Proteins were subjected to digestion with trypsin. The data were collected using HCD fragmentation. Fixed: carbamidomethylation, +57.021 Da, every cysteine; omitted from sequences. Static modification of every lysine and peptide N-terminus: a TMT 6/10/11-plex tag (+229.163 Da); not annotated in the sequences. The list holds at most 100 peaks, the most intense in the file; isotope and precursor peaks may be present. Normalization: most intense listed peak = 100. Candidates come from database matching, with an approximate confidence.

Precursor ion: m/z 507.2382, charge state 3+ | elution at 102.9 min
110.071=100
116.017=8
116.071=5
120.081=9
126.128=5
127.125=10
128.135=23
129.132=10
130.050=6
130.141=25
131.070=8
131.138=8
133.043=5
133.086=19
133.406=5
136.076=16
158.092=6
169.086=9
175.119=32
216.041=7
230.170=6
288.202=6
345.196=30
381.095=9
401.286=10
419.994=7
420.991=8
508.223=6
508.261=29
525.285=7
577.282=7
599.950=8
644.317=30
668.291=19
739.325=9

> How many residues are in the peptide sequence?
The peptide is 9 residues long.

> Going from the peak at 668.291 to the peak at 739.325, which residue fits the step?
Subtraction gives 71.034, which matches the residue mass of alanine (A) (71.037).

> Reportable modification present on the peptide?
Yes, list phosphorylation on Y6.

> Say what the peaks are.
* 175.119 = y1
* 288.202 = y2
* 401.286 = y3
* 644.317 = y4
* 345.196 = b1
* 668.291 = b3
* 739.325 = b4
* 158.092 = y1-NH3
* 381.095 = internal HY(ph)
* 110.071 = immonium H
* 133.043 = immonium C(cam)
* 136.076 = immonium Y
* 216.041 = immonium Y(ph)
* 230.170 = intact tag
* 126.128 = reporter ion
* 127.125 = reporter ion
* 128.135 = reporter ion
* 129.132 = reporter ion
* 130.141 = reporter ion
* 131.138 = reporter ion

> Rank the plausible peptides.
DYCAHY(ph)LIR
Estimated probability: 0.99

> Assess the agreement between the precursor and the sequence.
The deviation from the calculated m/z of 507.2371 is +2.3 ppm.